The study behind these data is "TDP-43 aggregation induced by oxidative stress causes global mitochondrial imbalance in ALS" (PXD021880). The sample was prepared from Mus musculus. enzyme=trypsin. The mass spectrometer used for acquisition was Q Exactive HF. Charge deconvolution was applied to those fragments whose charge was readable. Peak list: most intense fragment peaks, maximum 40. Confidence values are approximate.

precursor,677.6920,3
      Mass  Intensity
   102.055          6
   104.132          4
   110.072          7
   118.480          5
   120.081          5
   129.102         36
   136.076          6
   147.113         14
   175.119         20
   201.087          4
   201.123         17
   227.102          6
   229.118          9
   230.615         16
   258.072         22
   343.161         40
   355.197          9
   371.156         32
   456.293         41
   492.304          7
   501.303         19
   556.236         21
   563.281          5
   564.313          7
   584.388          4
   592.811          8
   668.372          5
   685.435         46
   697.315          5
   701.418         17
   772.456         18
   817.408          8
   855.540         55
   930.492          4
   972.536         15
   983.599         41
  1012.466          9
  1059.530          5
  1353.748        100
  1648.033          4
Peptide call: KPYVVN[Deamidated]DLEAEASLPEKK
Est. probability: 0.80
Observed mass: 2030.054 Da
Fragment annotation:
- immonium E, 102.055
- y1-H2O, 129.102
- immonium Y, 136.076
- y1, 147.113
- y4, 501.303
- y6, 701.418
- y7, 772.456
- b7, 817.408
- b8, 930.492
- y9, 972.536
- b9, 1059.530